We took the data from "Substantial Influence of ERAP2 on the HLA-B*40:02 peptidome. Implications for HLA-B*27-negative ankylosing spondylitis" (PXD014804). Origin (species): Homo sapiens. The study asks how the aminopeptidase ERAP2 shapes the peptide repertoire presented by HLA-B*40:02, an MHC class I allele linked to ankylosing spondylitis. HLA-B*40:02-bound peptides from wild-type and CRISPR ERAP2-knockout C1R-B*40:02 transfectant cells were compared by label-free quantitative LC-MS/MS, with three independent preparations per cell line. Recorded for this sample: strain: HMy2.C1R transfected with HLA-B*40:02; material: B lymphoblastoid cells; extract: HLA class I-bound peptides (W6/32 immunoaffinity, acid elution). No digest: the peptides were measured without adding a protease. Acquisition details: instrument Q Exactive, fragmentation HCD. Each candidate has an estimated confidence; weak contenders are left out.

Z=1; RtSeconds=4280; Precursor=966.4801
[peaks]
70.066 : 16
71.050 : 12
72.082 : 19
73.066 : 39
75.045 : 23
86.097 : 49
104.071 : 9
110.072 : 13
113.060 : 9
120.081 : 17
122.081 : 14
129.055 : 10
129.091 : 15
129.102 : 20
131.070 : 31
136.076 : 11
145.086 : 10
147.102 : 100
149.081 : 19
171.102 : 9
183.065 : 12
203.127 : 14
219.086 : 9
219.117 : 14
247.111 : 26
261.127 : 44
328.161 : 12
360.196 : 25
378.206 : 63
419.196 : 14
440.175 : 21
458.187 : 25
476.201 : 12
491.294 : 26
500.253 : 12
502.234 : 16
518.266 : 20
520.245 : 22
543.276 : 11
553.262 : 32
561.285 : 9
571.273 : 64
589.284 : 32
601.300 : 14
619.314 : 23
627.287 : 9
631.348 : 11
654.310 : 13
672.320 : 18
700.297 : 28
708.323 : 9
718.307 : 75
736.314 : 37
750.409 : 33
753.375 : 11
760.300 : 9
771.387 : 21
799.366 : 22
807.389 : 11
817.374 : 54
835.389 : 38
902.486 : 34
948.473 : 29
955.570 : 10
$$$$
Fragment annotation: [(378.206, "y3 +M[Oxidation]VL"), (491.294, "y4 +L"), (750.409, "y7 +TGT"), (476.201, "b5"), (589.284, "b6 +L"), (736.314, "b7 +M[Oxidation]"), (835.389, "b8 +V"), (360.196, "y3-H2O"), (631.348, "y6-H2O"), (458.187, "b5-H2O"), (571.273, "b6-H2O"), (672.320, "b7-CH4SO"), (718.307, "b7-H2O"), (771.387, "b8-CH4SO"), (817.374, "b8-H2O"), (561.285, "a6"), (708.323, "a7"), (807.389, "a8"), (902.486, "p-CH4SO"), (948.473, "p-H2O"), (419.196, "internal GTLM[Oxidation]"), (72.082, "imm(V)"), (86.097, "imm(L/I)")]
Best hit: SETGTLM[Oxidation]VL 99%
Modifications: oxidation on M7
Calculated mass: 965.4739 Da
Mass error: -1.2 ppm
Matched intensity: 47%
Bond coverage: 5 of 8
Protein match: Dual adapter for phosphotyrosine and 3-phosphotyrosine and 3-phosphoinositide (DAPP1, Q9UN19)
Position in protein: 117-125
Precursor neutral mass: 965.473 Da